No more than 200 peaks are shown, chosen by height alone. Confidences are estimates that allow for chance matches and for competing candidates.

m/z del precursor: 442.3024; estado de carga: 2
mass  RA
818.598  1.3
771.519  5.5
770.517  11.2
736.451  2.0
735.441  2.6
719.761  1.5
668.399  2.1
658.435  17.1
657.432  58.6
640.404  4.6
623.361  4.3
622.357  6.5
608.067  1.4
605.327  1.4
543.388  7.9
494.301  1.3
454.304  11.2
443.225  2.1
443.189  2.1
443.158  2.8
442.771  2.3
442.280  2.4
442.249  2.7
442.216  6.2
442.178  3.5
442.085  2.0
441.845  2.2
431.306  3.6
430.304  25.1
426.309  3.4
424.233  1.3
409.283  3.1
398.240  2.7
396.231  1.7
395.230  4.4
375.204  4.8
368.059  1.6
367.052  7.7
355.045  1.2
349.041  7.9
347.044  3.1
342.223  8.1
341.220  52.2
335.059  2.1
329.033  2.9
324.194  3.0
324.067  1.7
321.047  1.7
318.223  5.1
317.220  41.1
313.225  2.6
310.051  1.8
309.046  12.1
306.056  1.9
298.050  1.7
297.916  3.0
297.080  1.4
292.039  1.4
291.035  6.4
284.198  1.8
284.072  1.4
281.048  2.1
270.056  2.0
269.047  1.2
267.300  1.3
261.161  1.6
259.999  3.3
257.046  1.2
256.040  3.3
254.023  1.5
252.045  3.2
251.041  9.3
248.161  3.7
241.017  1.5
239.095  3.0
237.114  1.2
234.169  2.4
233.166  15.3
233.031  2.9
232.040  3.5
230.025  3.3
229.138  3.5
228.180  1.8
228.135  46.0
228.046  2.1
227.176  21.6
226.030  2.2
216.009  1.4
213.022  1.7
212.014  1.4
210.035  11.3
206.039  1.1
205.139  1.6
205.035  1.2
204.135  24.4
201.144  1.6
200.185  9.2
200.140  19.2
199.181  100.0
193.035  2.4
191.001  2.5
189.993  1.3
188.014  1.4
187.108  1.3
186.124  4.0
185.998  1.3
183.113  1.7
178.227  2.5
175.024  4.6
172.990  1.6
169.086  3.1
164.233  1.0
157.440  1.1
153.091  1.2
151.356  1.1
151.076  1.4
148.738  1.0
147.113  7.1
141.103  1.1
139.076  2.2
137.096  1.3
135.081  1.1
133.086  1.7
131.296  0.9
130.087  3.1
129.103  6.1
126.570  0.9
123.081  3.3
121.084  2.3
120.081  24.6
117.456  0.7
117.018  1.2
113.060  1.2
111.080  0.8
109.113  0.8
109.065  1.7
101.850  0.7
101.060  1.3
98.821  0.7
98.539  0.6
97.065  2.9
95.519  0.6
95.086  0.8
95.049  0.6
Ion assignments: 147.11 [y1 +K] | 204.14 [y2 +G] | 317.22 [y3 +L] | 430.30 [y4 +I] | 543.39 [y5 +I] | 657.43 [y6 +N] | 770.52 [y7 +I] | 227.18 [b2 +LI] | 341.22 [b3 +N] | 454.30 [b4 +I] | 129.10 [y1-18] | 130.09 [y1-17] | 186.12 [y2-18] | 187.11 [y2-17] | 640.40 [y6-17] | 324.19 [b3-17] | 199.18 [a2] | 313.23 [a3] | 426.31 [a4] | 200.14 [int. IN-28] | 228.14 [int. IN] | 284.20 [int. ILG] | 200.19 [a2 isotope] | 201.14 [int. IN-28 isotope] | 205.14 [y2 isotope] | 228.18 [b2 isotope] | 229.14 [int. IN isotope] | 318.22 [y3 isotope] | 342.22 [b3 isotope] | 431.31 [y4 isotope] | 658.44 [y6 isotope] | 771.52 [y7 isotope]
Potential peptides:
1. LINIILGK	99%
Calculated mass: 882.5902 Da
Precursor error: +0.0 ppm
Cleavages seen: 7 of 7
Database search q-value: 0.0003
Neutral mass: 882.590 Da

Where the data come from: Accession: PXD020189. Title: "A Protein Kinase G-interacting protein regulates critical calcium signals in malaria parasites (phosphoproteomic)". Derived from Plasmodium berghei ANKA. Sample conditions: strain: ANKA. Proteolysis: trypsin. MS/MS acquired on Orbitrap Fusion Lumos.